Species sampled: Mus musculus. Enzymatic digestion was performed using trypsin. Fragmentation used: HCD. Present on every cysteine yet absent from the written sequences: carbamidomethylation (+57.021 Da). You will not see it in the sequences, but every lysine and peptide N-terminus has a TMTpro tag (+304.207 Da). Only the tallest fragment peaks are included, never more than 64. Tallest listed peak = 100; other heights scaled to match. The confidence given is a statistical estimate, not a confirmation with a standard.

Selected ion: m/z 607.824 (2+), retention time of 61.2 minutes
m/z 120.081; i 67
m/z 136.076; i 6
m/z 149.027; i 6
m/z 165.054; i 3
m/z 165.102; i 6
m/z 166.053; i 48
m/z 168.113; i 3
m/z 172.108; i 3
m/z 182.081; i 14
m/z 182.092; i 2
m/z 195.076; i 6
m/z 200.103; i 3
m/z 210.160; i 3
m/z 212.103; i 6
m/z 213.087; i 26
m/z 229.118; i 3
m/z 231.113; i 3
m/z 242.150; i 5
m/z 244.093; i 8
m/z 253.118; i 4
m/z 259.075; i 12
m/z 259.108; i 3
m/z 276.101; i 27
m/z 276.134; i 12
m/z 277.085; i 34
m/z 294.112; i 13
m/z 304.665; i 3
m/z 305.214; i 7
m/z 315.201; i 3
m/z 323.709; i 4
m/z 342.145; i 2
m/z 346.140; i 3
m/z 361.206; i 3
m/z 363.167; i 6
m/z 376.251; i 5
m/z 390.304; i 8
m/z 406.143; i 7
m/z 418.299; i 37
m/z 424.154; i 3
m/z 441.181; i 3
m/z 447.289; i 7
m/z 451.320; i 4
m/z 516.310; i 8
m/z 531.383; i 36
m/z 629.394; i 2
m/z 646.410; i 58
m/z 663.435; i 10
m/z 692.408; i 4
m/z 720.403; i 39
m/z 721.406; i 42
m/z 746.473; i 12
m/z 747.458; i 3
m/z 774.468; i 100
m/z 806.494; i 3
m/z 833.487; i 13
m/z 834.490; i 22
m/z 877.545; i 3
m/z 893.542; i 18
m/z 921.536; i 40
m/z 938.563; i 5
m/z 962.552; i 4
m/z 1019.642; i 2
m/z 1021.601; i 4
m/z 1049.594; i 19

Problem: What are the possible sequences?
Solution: LIDQFQM[Oxidation] [confident]

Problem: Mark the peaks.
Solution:
  120.08 F immonium
  166.05 y1
  229.12 int. ID
  244.09 int. DQ
  276.10 y2-18
  276.13 int. QF
  277.09 y2-17
  294.11 y2
  305.21 cleaved tag
  390.30 a1
  418.30 b1
  424.15 y3-17
  441.18 y3
  531.38 b2
  646.41 b3
  746.47 a4
  774.47 b4
  893.54 a5
  921.54 b5
  1021.60 a6
  1049.59 b6